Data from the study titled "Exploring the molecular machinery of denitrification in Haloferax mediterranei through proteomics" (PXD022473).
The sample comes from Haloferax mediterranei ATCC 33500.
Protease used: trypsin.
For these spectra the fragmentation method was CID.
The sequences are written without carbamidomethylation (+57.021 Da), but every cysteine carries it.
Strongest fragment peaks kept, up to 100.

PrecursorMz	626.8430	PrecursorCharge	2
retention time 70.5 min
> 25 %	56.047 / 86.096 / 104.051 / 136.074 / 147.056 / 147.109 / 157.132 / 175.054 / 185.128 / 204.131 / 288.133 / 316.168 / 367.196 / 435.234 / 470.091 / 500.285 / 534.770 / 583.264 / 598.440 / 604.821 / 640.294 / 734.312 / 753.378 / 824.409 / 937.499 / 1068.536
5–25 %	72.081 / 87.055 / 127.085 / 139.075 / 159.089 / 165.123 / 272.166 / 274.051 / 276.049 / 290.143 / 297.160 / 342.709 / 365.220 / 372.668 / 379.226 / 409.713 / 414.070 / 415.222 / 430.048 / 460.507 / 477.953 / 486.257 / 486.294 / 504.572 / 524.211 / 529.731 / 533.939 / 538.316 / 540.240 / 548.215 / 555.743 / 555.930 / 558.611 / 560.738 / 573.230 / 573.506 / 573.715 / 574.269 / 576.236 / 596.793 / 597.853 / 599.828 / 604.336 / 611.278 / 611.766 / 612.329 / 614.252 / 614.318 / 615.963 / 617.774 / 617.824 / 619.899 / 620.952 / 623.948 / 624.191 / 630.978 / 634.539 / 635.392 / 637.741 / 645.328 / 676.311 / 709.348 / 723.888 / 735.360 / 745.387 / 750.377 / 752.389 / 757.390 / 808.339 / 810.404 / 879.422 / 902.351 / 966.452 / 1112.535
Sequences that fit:
1. AIMLALTGDYGK - high
Chemical formula: C56H93N13O17S
Monoisotopic mass: 1251.6533 Da
Precursor mass error: +14.5 ppm
Intensity explained: 33%
Bonds covered: 7 of 11
From protein: Dimethyl sulfoxide reductase (dmsA, I3R6N6)
Residues: 439-450
Species: Haloferax mediterranei
Precursor neutral mass: 1251.671 Da
Cleavage: one end was not made by the enzyme
Annotation:
204.131: y2
367.196: y3
640.294: y6
753.378: y7
824.409: y8
937.499: y9
1068.536: y10
534.770: y10^2
185.128: b2
316.168: b3
500.285: b5
735.360: y7-18
157.132: a2
617.824: precursor-18^2
86.096: L/I immonium
104.051: M immonium
136.074: Y immonium